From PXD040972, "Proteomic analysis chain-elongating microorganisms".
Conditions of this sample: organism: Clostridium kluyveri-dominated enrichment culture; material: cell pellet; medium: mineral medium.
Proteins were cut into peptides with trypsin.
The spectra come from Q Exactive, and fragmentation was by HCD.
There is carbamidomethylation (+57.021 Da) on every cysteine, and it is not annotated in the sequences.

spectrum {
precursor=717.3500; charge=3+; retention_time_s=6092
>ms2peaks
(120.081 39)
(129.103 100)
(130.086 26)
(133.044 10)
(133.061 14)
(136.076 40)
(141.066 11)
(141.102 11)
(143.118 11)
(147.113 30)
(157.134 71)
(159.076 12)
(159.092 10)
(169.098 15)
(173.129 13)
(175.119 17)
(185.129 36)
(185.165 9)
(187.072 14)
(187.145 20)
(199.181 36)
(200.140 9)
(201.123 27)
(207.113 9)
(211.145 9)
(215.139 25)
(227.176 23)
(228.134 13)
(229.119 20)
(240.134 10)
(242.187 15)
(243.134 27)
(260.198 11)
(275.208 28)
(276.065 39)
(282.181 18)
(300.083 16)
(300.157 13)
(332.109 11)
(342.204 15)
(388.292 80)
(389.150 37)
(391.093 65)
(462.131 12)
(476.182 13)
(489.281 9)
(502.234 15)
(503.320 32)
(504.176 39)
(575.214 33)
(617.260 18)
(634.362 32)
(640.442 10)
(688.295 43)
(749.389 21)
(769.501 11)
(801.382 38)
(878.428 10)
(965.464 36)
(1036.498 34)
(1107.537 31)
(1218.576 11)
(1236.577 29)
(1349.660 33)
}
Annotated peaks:
129.103 y1-H2O+
388.292 y3+
157.134 a2+
391.093 DCD internal
688.295 b6+
276.065 DC internal
504.176 DCDL internal
801.382 b7+
389.150 CDL internal
185.129 b2+
965.464 y8+
199.181 LI-CO internal
1036.498 y9+
1349.660 y12+
575.214 b5+
634.362 y5+
503.320 y4+
1107.537 y10+
147.113 y1+
1236.577 y11+
275.208 y2+
201.123 DL-CO internal
243.134 IE internal
130.086 y1-NH3+
215.139 IE-CO internal
227.176 LI internal
749.389 y6+
229.119 DL internal
342.204 DLI internal
242.187 IK internal
502.234 CDLI internal
187.072 AD internal
300.157 b3+
159.076 AS internal
462.131 ADCD internal
1218.576 y11-H2O+
141.066 AS-H2O internal
332.109 SED internal
878.428 y7+
133.044 imm. C(cam)
Putative peptide: LADCDLIIEAASEDMN[+0.9840]IKK [99%]
Elemental formula: C90H152N22O34S2 | Theoretical neutral mass: 2149.0283 Da | Bonds covered: 16 of 18 | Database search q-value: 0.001 | Neutral mass: 2149.028 Da | Order not shown by the fragments: L1-A2, C4-D5